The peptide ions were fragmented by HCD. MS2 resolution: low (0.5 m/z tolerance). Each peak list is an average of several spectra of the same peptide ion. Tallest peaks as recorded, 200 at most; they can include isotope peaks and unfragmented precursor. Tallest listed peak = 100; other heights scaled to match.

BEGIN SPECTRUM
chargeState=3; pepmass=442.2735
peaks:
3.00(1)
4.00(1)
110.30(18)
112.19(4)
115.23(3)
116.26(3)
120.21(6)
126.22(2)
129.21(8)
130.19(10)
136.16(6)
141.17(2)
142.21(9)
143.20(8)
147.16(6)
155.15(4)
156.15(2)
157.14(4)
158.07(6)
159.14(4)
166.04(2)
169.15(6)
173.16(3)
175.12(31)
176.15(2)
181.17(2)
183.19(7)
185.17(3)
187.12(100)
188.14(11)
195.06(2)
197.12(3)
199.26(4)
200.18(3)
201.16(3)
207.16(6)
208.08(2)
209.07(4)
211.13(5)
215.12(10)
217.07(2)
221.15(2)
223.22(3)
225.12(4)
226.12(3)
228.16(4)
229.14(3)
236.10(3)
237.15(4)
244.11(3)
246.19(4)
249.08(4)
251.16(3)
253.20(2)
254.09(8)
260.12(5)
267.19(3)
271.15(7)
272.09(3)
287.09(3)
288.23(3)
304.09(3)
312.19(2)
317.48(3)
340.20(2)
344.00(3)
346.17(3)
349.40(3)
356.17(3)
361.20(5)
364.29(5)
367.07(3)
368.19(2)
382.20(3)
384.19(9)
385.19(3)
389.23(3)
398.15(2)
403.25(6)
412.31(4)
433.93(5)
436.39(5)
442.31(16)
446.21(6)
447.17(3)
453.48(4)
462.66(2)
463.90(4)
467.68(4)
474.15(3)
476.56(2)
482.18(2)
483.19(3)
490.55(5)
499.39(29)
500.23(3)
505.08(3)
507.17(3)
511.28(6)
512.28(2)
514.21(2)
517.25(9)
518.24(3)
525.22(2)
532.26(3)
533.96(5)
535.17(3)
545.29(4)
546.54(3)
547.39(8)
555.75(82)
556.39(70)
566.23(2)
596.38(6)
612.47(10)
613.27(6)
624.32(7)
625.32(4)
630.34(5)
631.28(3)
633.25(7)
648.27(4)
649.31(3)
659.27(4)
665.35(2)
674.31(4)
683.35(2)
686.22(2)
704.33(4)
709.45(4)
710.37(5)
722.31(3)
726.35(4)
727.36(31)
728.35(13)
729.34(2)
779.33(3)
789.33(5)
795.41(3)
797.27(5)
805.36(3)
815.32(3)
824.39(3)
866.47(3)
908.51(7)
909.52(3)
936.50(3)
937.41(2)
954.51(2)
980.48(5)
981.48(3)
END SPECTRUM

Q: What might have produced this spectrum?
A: {"TIINRPLAGTIR": "near certain"}

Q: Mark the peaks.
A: 175.12 y1, 187.12 a2, 215.12 b2, 389.23 y3, 446.21 y4, 499.39 y9^2, 517.25 y5, 518.24 y5 M+1, 555.75 y10^2, 612.47 y11^2, 630.34 y6, 727.36 y7, 728.35 y7 M+1, 936.50 b9, 937.41 b9 M+1

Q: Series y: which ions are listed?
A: y1, y3, y4, y5, y6, y7, y9, y10 and y11.

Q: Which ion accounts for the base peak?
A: What appears at m/z 187.12 is a2, namely the first 2 residues (TI), charge 1+, minus CO.

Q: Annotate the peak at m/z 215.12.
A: The ion b2 gives the peak at m/z 215.12; it corresponds to the first 2 residues (TI), charge 1+.